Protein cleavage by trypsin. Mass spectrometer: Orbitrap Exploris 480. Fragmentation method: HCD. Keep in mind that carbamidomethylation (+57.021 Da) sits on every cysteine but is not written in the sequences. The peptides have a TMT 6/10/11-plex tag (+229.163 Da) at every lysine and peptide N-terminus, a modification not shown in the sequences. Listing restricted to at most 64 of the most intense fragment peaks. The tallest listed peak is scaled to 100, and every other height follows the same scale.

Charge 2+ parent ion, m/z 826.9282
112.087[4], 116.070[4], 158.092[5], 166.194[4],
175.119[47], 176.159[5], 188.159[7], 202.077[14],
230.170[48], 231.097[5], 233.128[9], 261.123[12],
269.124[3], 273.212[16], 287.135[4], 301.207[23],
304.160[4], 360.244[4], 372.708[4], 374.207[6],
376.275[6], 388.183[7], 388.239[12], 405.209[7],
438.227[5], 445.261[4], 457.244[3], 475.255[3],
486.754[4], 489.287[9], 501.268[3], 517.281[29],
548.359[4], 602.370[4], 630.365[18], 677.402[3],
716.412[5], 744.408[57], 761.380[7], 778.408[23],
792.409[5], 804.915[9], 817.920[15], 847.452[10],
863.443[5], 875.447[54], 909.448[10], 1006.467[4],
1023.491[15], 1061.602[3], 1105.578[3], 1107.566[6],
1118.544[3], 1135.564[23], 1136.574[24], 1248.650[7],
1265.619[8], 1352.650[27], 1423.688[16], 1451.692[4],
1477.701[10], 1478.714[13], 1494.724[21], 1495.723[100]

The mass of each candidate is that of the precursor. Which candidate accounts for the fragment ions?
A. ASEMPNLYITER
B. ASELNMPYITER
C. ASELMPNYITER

Best fit: B

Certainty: almost certain
Annotated peaks: 112.087 is Imm-R-NH3, 158.092 is y1-NH3, 175.119 is y1, 230.170 is intact tag, 231.097 is int TE, 233.128 is int PY-CO, 261.123 is int PY, 273.212 is a1, 287.135 is y2-NH3, 301.207 is b1, 304.160 is y2, 360.244 is a2, 374.207 is int PYI, 388.183 is y3-NH3, 388.239 is b2, 405.209 is y3, 475.255 is int PYIT, 489.287 is a3, 501.268 is y4-NH3, 517.281 is b3, 602.370 is a4, 630.365 is b4, 716.412 is a5, 744.408 is b5, 761.380 is y6-NH3, 778.408 is y6, 817.920 is p-H2O²⁺, 847.452 is a6, 875.447 is b6, 909.448 is y7, 1006.467 is y8-NH3, 1023.491 is y8, 1107.566 is a8, 1118.544 is b8-NH3, 1135.564 is b8, 1136.574 is y9, 1248.650 is b9, 1265.619 is y10, 1352.650 is y11